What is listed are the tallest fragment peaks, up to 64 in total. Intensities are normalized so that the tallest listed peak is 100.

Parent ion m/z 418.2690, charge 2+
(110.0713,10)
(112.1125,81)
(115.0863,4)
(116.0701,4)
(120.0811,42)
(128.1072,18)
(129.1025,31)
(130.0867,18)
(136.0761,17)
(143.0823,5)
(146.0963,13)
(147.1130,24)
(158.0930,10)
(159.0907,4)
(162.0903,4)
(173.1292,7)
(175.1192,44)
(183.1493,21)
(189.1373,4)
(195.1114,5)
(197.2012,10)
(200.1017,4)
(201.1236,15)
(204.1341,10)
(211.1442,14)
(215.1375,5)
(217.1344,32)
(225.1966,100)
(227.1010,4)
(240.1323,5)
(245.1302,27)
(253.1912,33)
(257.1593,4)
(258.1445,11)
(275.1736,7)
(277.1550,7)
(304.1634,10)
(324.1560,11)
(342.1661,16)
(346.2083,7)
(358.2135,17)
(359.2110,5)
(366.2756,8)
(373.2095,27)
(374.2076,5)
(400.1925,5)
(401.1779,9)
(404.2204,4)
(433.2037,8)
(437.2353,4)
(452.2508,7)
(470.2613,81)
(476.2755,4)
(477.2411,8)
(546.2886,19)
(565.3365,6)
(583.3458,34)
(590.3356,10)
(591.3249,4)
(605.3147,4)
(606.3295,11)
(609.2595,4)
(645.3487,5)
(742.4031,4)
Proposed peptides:
  (+26)-IILPPEK, very likely
Modifications: an acetaldehyde adduct on the N-terminus
Monoisotopic mass: 834.5215 Da
Mass error: +2.3 ppm
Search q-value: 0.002
Protein match: Elongation factor Tu, mitochondrial (TUFM, P49411)
Residues: 392-398
Taxon: Homo sapiens
Residues the ladder does not order: I1-I2, P5-E6
Interpreted peaks:
225.1966: a2
112.1125: a1
470.2613: y4
583.3458: y5
253.1912: b2
129.1025: y1-H2O
373.2095: y3
147.1130: y1
183.1493: LP-CO internal
130.0867: y1-NH3
211.1442: LP internal
324.1560: PPE internal
258.1445: y2-H2O
366.2756: b3
452.2508: y4-H2O
565.3365: y5-H2O
195.1114: PP internal
227.1010: PE internal

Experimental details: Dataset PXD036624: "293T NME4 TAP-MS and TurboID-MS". The sample material stems from Homo sapiens. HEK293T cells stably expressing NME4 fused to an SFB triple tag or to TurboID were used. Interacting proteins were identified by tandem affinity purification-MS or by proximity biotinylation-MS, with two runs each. Proteins were digested with trypsin. Run on Q Exactive HF, fragmented with HCD.